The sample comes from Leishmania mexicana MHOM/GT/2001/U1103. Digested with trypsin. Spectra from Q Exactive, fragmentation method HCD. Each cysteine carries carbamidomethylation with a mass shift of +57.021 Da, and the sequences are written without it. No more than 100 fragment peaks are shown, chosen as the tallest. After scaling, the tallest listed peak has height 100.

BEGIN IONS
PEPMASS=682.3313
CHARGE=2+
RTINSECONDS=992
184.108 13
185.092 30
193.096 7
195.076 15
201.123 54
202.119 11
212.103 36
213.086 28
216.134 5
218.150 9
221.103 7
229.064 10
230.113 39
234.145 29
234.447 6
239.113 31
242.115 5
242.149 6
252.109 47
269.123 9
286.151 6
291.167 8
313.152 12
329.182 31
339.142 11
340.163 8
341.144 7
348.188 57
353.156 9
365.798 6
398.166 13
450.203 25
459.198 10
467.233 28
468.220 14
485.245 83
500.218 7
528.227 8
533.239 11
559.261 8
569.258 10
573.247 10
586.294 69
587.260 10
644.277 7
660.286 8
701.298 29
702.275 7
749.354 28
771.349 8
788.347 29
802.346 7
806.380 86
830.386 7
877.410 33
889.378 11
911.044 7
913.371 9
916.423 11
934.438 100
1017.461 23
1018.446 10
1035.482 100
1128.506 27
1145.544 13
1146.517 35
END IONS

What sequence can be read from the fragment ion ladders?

The precursor appears at m/z 682.3313 with charge 2+; its neutral mass is 1362.648 Da.

y series read C-terminus first; origin at water plus a proton (19.018):
y2 234.145: +215.127 = possibly K + S
y3 348.188: +114.043 = N
y4 485.245: +137.057 = H
y5 586.294: +101.049 = T
y6 749.354: +163.060 = Y
y7 806.380: +57.026 = G
y8 877.410: +71.030 = A
y9 934.438: +57.028 = G
y10 1035.482: +101.044 = T
Whole peptide (MH+) minus the last y ion: 328.17 = an unassigned stretch

b series, N-terminal residue first, counted from a proton (1.007):
b2 201.123: +200.116 = possibly L/I + S, or T + V
b3 329.182: +128.059 = Q

These steps get as far as <200.116>QTGAGYTHN<215.127>, leaving the gaps open.

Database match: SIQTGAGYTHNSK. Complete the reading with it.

SI weighs 200.116, for the gap of 200.116.
SK weighs 215.127, for the gap of 215.127.
Whole peptide: calculated 1362.653 Da, measured 1362.648.

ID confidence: 99%
Explained peaks: b2 = 201.123; internal-QT-CO = 202.119; internal-QT-H2O = 212.103; y2-H2O = 216.134; internal-TH-H2O = 221.103; internal-QT = 230.113; y2 = 234.145; internal-TH = 239.113; internal-IQ = 242.149; internal-HN = 252.109; b3 = 329.182; internal-HNS = 339.142; y3 = 348.188; internal-THN = 353.156; internal-GYTH = 459.198; y4-H2O = 467.233; y4-NH3 = 468.220; y4 = 485.245; y5 = 586.294; y6 = 749.354; y7 = 806.380; y8 = 877.410; y9-H2O = 916.423; y9 = 934.438; y10-NH3 = 1018.446; y10 = 1035.482; y11-H2O = 1145.544; y11-NH3 = 1146.517